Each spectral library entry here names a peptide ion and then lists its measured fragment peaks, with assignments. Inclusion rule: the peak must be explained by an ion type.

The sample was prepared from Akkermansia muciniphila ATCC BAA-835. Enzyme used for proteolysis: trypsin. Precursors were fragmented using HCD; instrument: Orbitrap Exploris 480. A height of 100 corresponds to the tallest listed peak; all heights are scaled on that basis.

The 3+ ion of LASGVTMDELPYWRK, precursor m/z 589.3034
- 102.055(5%) <immonium E>
- 104.053(5%) <immonium M>
- 129.102(46%) <y1-18>
- 136.076(10%) <immonium Y>
- 157.097(6%) <GV internal>
- 157.134(47%) <a2>
- 185.129(28%) <b2>
- 201.123(5%) <VT internal>
- 226.119(6%) <SGV-18 internal>
- 240.135(6%) <GVT-18 internal>
- 244.129(11%) <SGV internal>
- 258.144(5%) <GVT internal>
- 303.214(5%) <y2>
- 345.178(15%) <SGVT internal>
- 348.122(7%) <TMD internal>
- 375.209(12%) <y5^2+>
- 477.166(6%) <TMDE internal>
- 489.295(7%) <y3>
- 619.308(9%) <y9^2+>
- 652.353(9%) <y4>
- 669.829(22%) <y10^2+>
- 732.387(5%) <y5-17>
- 747.874(8%) <y12^2+>
- 749.410(100%) <y5>
- 791.391(25%) <y13^2+>
- 826.909(12%) <y14^2+>
- 862.495(18%) <y6>
- 886.398(5%) <b9-18>
- 991.536(17%) <y7>
- 1106.563(30%) <y8>
- 1237.605(18%) <y9>
- 1338.651(18%) <y10>
P(correct): 99%

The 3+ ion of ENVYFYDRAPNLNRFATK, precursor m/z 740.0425
- 102.055(8%) <a1>
- 120.081(5%) <immonium F>
- 129.102(20%) <y1-18>
- 130.086(4%) <y1-17>
- 136.076(21%) <immonium Y>
- 147.113(7%) <y1>
- 216.098(5%) <a2>
- 226.082(24%) <b2-18>
- 244.093(49%) <b2>
- 325.151(15%) <b3-18>
- 343.161(18%) <b3>
- 488.214(4%) <b4-18>
- 625.990(4%) <y15^3+>
- 626.320(6%) <y15^3+ 13C>
- 644.367(17%) <y11^2+>
- 701.881(11%) <y12^2+>
- 734.038(10%) <precursor-18^3+>
- 734.371(17%) <precursor-17^3+>
- 774.903(7%) <y13-17^2+>
- 783.413(43%) <y13^2+>
- 847.943(4%) <y14-18^2+>
- 848.438(11%) <y14-17^2+>
- 856.948(79%) <y14^2+>
- 929.473(5%) <y15-18^2+>
- 929.972(13%) <y15-17^2+>
- 938.479(100%) <y15^2+>
- 979.507(4%) <y16-17^2+>
- 988.013(33%) <y16^2+>
- 1045.038(3%) <y17^2+>
- 1060.585(7%) <y9>
P(correct): 99%

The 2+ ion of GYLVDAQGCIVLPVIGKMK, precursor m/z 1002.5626
- 101.071(41%) <immonium Q>
- 129.102(69%) <y1-18>
- 136.076(75%) <immonium Y>
- 193.096(18%) <a2>
- 221.092(37%) <b2>
- 328.187(14%) <LVD internal>
- 334.176(86%) <b3>
- 463.271(39%) <y4>
- 548.269(13%) <b5>
- 576.357(21%) <y5>
- 772.477(100%) <y7>
- 885.566(39%) <y8>
- 984.640(29%) <y9>
- 1097.732(14%) <y10>
- 1257.746(68%) <y12>
- 1368.767(14%) <y13-17>
- 1385.813(21%) <y13>
- 1456.845(17%) <y14>
- 1571.864(24%) <y15>
P(correct): 90%

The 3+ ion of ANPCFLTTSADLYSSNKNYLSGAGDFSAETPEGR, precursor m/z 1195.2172
- 120.081(12%) <immonium F>
- 169.061(23%) <b2-17>
- 173.075(15%) <PC-28 internal>
- 186.087(45%) <b2>
- 201.069(53%) <PC internal>
- 232.141(21%) <y2>
- 348.138(77%) <PCF internal>
- 369.122(14%) <b4-17>
- 386.150(29%) <b4>
- 458.237(70%) <y4>
- 461.222(35%) <PCFL internal>
- 505.220(12%) <a5>
- 516.190(32%) <b5-17>
- 533.218(32%) <b5>
- 559.284(48%) <y5>
- 562.269(21%) <PCFLT internal>
- 629.275(26%) <b6-17>
- 646.302(38%) <b6>
- 688.324(26%) <y6>
- 730.323(11%) <b7-17>
- 747.351(17%) <b7>
- 759.364(30%) <y7>
- 846.396(41%) <y8>
- 993.462(58%) <y9>
- 1050.493(21%) <y20^2+>
- 1094.007(27%) <y21^2+>
- 1108.496(16%) <y10>
- 1133.526(23%) <y32^3+>
- 1165.513(56%) <y11>
- 1175.534(26%) <y22^2+>
- 1232.076(30%) <y23^2+>
- 1236.554(18%) <y12>
- 1289.600(33%) <y24^2+>
- 1293.570(43%) <y13>
- 1325.113(38%) <y25^2+>
- 1360.119(13%) <y26-17^2+>
- 1368.631(52%) <y26^2+>
- 1380.605(72%) <y14>
- 1410.650(14%) <y27-17^2+>
- 1419.155(67%) <y27^2+>
- 1461.170(22%) <y28-17^2+>
- 1469.676(100%) <y28^2+>
- 1493.695(23%) <y15>
- 1526.212(44%) <y29^2+>
- 1599.750(27%) <y30^2+>
- 1699.768(15%) <y32^2+>
P(correct): 99%

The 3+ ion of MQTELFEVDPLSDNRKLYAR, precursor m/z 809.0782
- 101.071(2%) <immonium Q>
- 104.053(28%) <immonium M>
- 120.081(2%) <immonium F>
- 175.119(7%) <y1>
- 212.103(2%) <QT-18 internal>
- 213.087(2%) <DP internal>
- 230.114(2%) <QT internal>
- 231.097(5%) <TE internal>
- 232.112(2%) <a2>
- 243.080(10%) <b2-17>
- 260.107(31%) <b2>
- 343.145(4%) <b3-18>
- 344.129(2%) <b3-17>
- 344.182(5%) <TEL internal>
- 361.154(9%) <b3>
- 460.776(11%) <y7^2+>
- 490.197(6%) <b4>
- 585.267(2%) <b5-18>
- 603.280(3%) <b5>
- 657.869(3%) <y11-18^2+>
- 658.362(7%) <y11-17^2+>
- 666.873(100%) <y11^2+>
- 724.386(11%) <y12^2+>
- 773.922(15%) <y13^2+>
- 803.079(3%) <precursor-18^3+>
- 829.441(4%) <y14-18^2+>
- 838.443(25%) <y14^2+>
- 903.468(4%) <y15-17^2+>
- 911.979(56%) <y15^2+>
- 920.548(5%) <y7>
- 960.012(2%) <y16-17^2+>
- 968.519(31%) <y16^2+>
- 1024.043(3%) <y17-18^2+>
- 1024.535(4%) <y17-17^2+>
- 1033.045(19%) <y17^2+>
- 1075.056(6%) <y18-17^2+>
- 1083.572(58%) <y18^2+>
- 1139.091(6%) <y19-17^2+>
- 1147.598(3%) <y19^2+>
P(correct): 99%